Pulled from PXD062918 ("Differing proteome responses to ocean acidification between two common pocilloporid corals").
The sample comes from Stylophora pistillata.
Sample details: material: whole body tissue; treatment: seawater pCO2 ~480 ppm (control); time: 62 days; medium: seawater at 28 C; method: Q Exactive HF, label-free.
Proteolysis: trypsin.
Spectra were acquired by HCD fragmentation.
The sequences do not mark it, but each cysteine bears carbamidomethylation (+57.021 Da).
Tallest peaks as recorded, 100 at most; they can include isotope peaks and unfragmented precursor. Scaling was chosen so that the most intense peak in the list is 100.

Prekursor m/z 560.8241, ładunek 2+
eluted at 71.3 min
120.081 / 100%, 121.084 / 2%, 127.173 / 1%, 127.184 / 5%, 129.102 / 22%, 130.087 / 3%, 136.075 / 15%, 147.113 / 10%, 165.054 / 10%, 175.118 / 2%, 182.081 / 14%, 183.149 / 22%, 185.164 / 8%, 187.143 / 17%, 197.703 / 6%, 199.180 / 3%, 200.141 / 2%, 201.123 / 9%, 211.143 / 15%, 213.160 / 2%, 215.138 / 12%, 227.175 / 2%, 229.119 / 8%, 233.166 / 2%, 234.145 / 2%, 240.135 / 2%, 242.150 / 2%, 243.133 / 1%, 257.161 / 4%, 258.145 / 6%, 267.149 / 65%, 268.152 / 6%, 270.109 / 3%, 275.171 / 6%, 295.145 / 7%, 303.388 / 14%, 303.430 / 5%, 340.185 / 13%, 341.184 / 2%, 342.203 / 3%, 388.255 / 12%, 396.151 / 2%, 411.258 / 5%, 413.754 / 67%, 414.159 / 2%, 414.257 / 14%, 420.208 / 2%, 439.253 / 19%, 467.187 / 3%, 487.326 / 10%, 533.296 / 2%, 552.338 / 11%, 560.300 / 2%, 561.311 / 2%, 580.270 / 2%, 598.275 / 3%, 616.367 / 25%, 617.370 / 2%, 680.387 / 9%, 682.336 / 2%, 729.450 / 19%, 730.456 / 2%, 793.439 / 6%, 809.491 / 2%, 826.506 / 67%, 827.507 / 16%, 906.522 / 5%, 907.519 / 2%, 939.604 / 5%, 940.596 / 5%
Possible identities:
* FFPLEVLQK, very strong, 99%
Mods: none | Molecular formula: C56H85N11O13 | Monoisotopic mass: 1119.6328 Da | Cleavages seen: 7 of 8 | From protein: Villin-1 (VIL1, A0A2B4RWT9) | Location: 759-767 | Taxon: Stylophora pistillata | Order not fixed by the main ion series: none
Matched peaks:
120.081  imm. F
121.084  imm. F 13C
129.102  y1-H2O
130.087  y1-NH3
147.113  y1
183.149  internal-PL-CO
185.164  internal-VL-CO
201.123  internal-EV-CO
211.143  internal-PL
213.160  internal-VL
215.138  internal-LE-CO
229.119  internal-EV
242.150  internal-LQ
243.133  internal-LE
257.161  y2-H2O
258.145  y2-NH3
267.149  a2
268.152  a2 13C
275.171  y2
295.145  b2
340.185  internal-PLE
342.203  internal-LEV
388.255  y3
413.754  y7 2+
414.257  y7 2+ 13C
439.253  internal-PLEV
487.326  y4
552.338  internal-PLEVL
616.367  y5
617.370  y5 13C
729.450  y6
730.456  y6 13C
826.506  y7
827.507  y7 13C